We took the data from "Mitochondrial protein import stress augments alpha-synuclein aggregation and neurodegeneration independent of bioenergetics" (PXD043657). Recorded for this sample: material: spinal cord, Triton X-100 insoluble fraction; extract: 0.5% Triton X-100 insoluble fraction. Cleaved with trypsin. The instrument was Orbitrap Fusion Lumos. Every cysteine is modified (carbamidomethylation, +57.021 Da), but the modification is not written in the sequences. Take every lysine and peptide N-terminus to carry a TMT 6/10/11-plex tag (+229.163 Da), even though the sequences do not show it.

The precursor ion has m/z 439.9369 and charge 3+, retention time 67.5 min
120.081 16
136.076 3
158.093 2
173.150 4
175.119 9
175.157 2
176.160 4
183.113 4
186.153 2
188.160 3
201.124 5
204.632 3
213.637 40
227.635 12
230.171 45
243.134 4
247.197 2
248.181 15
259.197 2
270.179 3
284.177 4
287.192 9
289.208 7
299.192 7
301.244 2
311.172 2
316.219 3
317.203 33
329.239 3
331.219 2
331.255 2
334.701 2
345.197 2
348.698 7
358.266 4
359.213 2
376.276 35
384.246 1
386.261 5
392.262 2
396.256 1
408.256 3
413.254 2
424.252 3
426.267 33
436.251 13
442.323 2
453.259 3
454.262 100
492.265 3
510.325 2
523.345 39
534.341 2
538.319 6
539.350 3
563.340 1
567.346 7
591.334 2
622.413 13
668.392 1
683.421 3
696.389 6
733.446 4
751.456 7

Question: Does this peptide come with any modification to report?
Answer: No, none.

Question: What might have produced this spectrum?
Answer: SHIEVFK (confident, 99%)

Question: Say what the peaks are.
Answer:
454.262  b2
230.171  whole tag
523.345  y2
376.276  y1
317.203  b1
426.267  a2
120.081  Imm-F
622.413  y3
436.251  b2-H2O
227.635  b2++
289.208  a1
567.346  b3
751.456  y4
348.698  b4++
696.389  b4
284.177  b3++
243.134  internal IE
358.266  y1-H2O
733.446  y4-H2O
539.350  a3
668.392  a4

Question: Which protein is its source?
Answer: Alpha-N-acetylgalactosaminidase (Naga, Q9QWR8), residues 322 to 328.

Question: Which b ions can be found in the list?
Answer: b1, b2, b3 and b4.

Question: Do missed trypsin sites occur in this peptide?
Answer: No missed sites.